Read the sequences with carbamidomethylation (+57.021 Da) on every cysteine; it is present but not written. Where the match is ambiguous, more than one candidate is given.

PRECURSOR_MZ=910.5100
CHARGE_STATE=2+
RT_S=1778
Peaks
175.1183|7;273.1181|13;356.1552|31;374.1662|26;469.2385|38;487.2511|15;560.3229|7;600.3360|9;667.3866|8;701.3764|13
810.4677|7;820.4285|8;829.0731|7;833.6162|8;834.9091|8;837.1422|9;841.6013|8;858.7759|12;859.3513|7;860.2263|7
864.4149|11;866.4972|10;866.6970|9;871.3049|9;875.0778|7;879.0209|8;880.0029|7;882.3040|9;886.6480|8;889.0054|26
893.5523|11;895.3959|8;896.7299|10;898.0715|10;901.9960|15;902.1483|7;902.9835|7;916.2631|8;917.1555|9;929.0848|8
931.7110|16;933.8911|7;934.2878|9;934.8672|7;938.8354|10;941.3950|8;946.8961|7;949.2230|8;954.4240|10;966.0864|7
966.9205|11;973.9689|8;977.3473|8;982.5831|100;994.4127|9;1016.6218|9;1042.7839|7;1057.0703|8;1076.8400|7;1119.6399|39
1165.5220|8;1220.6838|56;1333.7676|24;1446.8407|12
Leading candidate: [Carbamyl]-SAATLITHPFHVITLR (confidence 90%)
Modified residues: carbamylation on the N-terminus
Chemical formula: C83H134N24O22
Theoretical neutral mass: 1819.0105 Da
Precursor mass error: -2.7 ppm
Cleavages seen: 7 of 15
Protein: Mitochondrial carrier homolog 2 (MTCH2, Q9Y6C9)
Residues: 132-147
Order not shown by the fragments: S1-A3, P9-L15
Annotation: 175.1183 (y1), 273.1181 (b3), 356.1552 (b4-H2O), 374.1662 (b4), 469.2385 (b5-H2O), 487.2511 (b5), 560.3229 (y9++), 600.3360 (b6), 667.3866 (y11++), 701.3764 (b7), 820.4285 (b8-H2O), 901.9960 (prec-NH3++), 982.5831 (y8), 1119.6399 (y9), 1220.6838 (y10), 1333.7676 (y11), 1446.8407 (y12)

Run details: Sample species: Homo sapiens. Conditions of this sample: run type: fraction series; strain: HEK293; material: cells; fraction: 21. The digestion used trypsin. The experiment used HCD for fragmentation.